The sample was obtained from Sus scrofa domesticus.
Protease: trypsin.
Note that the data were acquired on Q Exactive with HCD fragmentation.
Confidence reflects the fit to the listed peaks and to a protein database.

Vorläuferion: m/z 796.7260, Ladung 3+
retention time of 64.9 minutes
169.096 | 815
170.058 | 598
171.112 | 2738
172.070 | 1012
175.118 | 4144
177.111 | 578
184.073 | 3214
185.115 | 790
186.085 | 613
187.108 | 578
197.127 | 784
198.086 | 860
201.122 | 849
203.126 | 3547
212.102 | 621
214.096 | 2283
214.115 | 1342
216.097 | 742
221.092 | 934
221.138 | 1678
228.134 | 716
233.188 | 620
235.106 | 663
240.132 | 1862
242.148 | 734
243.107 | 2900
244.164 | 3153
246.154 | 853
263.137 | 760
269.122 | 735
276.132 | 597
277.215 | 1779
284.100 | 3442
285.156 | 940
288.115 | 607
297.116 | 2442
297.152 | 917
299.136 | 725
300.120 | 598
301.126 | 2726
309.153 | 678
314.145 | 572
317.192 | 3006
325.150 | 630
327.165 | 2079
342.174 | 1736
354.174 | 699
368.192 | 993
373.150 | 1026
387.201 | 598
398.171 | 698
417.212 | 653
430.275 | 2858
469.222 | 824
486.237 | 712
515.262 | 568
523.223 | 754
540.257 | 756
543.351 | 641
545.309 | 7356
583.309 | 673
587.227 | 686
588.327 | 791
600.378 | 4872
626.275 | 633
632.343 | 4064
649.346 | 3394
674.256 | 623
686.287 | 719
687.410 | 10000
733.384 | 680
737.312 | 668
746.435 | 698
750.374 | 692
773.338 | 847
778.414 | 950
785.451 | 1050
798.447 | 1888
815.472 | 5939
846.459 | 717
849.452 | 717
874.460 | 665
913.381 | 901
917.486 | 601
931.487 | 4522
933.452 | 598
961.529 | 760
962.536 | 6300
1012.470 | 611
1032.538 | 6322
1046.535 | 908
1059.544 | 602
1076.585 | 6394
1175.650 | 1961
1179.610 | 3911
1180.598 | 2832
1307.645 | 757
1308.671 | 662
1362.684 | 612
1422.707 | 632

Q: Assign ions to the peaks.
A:
y(1) +R 175.118
y(2) +A 246.154
y(3) +A 317.192
y(4) +I 430.275
y(5) +I 543.351
y(6) +G 600.378
y(7) +S 687.410
y(8) +Q 815.472
y(9) +F 962.536
y(10) +N 1076.585
y(11) +V 1175.650
y(11)++ 588.327
b(2) +WN 301.126
b(4) +PA 469.222
b(5) +A 540.257
y(8)-NH3 798.447
y(10)-NH3 1059.544
b(2)-NH3 284.100
b(5)-NH3 523.223
internal PAA 240.132
internal TGE 288.115
internal PAAS 327.165
internal NPAA 354.174
internal PSDTGE 587.227

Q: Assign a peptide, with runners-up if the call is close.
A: WNPAASPSDTGEVNFQSGIIAAR (prob. 0.99)